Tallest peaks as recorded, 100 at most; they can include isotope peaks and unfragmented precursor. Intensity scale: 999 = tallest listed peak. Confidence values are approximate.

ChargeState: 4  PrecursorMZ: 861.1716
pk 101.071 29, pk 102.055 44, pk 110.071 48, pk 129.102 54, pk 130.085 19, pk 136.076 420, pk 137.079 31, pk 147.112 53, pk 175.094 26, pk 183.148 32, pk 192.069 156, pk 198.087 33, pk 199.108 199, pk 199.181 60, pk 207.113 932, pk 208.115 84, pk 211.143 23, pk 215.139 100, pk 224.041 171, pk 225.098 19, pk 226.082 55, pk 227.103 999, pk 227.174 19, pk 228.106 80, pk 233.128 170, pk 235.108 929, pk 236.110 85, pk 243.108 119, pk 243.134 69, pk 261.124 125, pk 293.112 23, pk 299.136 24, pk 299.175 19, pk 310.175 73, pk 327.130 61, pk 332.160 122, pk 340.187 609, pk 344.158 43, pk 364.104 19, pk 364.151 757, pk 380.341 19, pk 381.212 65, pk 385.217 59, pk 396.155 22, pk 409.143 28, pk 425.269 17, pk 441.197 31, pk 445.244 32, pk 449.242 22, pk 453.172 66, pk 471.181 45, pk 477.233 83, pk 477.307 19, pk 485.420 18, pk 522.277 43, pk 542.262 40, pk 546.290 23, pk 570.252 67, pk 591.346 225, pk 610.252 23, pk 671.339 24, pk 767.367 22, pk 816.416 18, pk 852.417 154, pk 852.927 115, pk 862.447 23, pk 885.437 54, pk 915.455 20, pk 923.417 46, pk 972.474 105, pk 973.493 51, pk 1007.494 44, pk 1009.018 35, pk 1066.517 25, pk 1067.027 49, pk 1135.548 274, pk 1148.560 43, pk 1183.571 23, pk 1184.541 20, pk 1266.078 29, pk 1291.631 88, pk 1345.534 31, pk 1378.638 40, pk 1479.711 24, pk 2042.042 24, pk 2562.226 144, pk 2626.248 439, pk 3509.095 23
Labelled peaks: y1 +K 147.11, y3 +HT 385.22, y4 +H 522.28, y14 2+ 852.42, y16 2+ +LE 973.49, y17 2+ +A 1009.02, y18 2+ +D 1066.52, y20 2+ +AY 1183.57, y22 +PY 2626.25, b2 +AY 235.11, b3 +E 364.15, b4 +L 477.23, b7 +PEL 816.42, y1-H2O 129.10, y1-NH3 130.09, a2 207.11, int LP-CO 183.15, int PE-CO 199.11, int LP 211.14, int TI 215.14, int PE 227.10, int PY-CO 233.13, int EL 243.13, int PY 261.12, int YE 293.11, int PYA 332.16, int ELP 340.19, int LPYA 445.24, int PYAYD 610.25, int PELPYA 671.34, imm(E) 102.06, imm(H) 110.07, imm(Y) 136.08, imm(Y) isotope 137.08, a2 isotope 208.12, int PE isotope 228.11, b2 isotope 236.11, y18 2+ isotope 1067.03
Potential peptides:
1) AYELPELPYAYDALEPHIDKETM[Oxidation]TIHHTK	90%
Mods: oxidation on M23
Monoisotopic mass: 3440.6599 Da
Mass error: -0.7 ppm
Explained intensity: 72%
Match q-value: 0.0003
Taxon: Bacillus subtilis
Neutral mass: 3440.657 Da
Residues the ladder does not order: A1-Y2, P5-L7, P8-Y9, A10-Y11, L14-E15, P16-I25, H27-T28

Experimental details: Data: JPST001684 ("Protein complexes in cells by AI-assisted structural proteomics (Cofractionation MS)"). Organism(s): Bacillus subtilis subsp. subtilis str. 168. B. subtilis 168 cells crosslinked in cell with DSSO or untreated, lysed, native size-exclusion co-fractionation, trypsin digestion, C18 cleanup; label-free LC-MS/MS on Q Exactive HF with Ultimate 3000, 90 min gradient; MaxQuant peak lists. Experimental condition: strain: 168. Proteolysis: trypsin.